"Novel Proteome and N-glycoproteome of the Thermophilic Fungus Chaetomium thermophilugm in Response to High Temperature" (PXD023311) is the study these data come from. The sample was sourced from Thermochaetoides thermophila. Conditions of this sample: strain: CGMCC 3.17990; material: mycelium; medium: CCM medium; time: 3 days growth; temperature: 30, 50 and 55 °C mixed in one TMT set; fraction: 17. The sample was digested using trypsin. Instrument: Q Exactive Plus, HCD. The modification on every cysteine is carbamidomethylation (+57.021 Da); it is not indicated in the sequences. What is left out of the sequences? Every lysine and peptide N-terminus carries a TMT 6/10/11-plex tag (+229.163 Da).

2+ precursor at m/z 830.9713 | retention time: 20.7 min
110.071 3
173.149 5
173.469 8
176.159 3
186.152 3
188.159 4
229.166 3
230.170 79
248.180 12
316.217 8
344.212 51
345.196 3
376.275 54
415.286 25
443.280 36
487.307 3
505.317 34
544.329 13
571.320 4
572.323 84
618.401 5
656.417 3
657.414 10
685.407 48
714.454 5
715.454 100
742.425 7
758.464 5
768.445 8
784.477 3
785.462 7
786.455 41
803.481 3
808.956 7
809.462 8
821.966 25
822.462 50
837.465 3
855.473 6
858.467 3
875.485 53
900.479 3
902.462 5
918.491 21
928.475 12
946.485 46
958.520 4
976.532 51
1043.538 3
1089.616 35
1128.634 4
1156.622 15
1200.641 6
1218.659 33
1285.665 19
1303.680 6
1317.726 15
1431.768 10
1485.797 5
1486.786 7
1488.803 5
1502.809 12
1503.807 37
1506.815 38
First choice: NVELTCPIEK
Estimated confidence: very strong
Precursor error: +0.5 ppm; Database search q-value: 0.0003; Protein match: Phosphatidylglycerol/phosphatidylinositol transfer protein (CTHT_0030370, G0S3R7); Location: 106-115; Organism: Chaetomium thermophilum
Peaks accounted for:
intact tag 230.17
a1 316.22
b1 344.21
y1 376.28
a2 415.29
b2 443.28
y2-H2O 487.31
y2 505.32
a3 544.33
b3 572.32
y3 618.40
a4 657.41
b4 685.41
y4 715.45
a5 758.46
b5-H2O 768.45
b5 786.46
precursor-H2O 2+ 821.97
precursor-NH3 2+ 822.46
y5 875.49
a6 918.49
b6-H2O 928.48
b6 946.49
y6-H2O 958.52
y6 976.53
b7 1043.54
y7 1089.62
a8 1128.63
b8 1156.62
y8-H2O 1200.64
y8 1218.66
b9 1285.67
y9 1317.73